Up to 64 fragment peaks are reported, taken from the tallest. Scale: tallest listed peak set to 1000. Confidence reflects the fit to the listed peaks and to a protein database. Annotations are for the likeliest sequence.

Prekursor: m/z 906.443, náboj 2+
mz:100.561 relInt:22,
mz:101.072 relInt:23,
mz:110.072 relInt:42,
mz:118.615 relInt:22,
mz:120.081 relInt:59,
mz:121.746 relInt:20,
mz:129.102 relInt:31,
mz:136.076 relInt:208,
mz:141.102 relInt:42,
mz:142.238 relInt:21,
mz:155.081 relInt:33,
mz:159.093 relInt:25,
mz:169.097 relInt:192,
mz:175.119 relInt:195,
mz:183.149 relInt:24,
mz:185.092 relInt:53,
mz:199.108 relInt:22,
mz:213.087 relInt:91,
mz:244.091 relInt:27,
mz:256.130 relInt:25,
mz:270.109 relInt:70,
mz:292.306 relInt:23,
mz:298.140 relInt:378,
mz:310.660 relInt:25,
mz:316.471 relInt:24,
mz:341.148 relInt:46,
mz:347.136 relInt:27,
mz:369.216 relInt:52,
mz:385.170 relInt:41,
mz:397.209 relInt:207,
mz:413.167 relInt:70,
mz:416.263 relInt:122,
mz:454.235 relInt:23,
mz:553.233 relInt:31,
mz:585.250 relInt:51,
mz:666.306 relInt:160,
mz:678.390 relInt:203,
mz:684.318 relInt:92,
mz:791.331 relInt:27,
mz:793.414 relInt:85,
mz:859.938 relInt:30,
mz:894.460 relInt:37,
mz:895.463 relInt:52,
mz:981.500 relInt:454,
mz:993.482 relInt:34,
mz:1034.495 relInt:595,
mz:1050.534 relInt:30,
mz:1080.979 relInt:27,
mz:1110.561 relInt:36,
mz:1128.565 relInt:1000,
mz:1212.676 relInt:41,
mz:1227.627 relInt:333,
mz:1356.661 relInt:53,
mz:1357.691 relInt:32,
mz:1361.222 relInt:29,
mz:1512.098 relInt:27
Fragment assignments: 1128.565 is y10 | 981.500 is y9 | 298.140 is internal PAE | 1227.627 is y11 | 136.076 is imm(Y) | 397.209 is internal PAEV | 678.390 is y6 | 175.119 is y1 | 169.097 is internal PA | 666.306 is b7-H2O | 416.263 is y4 | 684.318 is b7 | 213.087 is internal DP | 793.414 is y7 | 413.167 is internal DPAE | 270.109 is b3-H2O | 120.081 is imm(F) | 185.092 is internal DP-CO | 1356.661 is y12 | 585.250 is b6 | 141.102 is internal PA-CO | 385.170 is b4 | 894.460 is y8 | 1110.561 is y10-H2O | 155.081 is b2-H2O
Candidates, best first:
- ATDPAEVFSTDYVGAIR - very strong
Modifications: none; Formula: C80H122N20O28; Taxon: Trypanosoma brucei; Order not shown by the fragments: A1-P4, Y12-V13, G14-I16

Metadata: The origin of the sample is Trypanosoma brucei. Recorded for this sample: material: cells; time: bloodstream form. Digested with trypsin. Recorded on Q Exactive. These are deconvoluted peaks, so an ion of higher charge, the precursor included, can appear at its 1+ m/z.